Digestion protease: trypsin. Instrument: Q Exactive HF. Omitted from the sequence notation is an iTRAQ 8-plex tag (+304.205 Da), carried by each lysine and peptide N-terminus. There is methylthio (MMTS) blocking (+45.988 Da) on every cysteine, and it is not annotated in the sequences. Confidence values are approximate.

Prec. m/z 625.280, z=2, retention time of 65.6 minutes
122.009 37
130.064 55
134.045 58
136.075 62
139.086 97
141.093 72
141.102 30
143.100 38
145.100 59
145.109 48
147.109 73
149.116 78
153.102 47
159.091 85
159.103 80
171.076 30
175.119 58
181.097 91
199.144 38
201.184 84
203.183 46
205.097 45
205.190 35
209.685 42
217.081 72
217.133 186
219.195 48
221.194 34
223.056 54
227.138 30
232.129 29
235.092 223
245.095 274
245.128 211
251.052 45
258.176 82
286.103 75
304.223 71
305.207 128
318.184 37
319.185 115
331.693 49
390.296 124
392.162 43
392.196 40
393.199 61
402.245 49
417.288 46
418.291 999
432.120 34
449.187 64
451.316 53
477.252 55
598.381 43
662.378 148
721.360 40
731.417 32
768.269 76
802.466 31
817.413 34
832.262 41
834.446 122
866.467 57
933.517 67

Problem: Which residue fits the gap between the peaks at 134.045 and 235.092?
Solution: Observed difference: 101.047. Matching residue: threonine (T). Residue mass: 101.048.

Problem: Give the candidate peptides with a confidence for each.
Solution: {"LPM[+15.9949]FGCTD": "confident, 98%"}

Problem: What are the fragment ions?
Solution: {"y1": 134.045, "y2-H2O": 217.081, "y2": 235.092, "a1": 390.296, "int PM[+15.9949]F": 392.162, "b1": 418.291, "b3-CH4SO": 598.381, "b3": 662.378, "y7-CH4SO": 768.269, "b5-CH4SO": 802.466, "y7": 832.262, "b5": 866.467}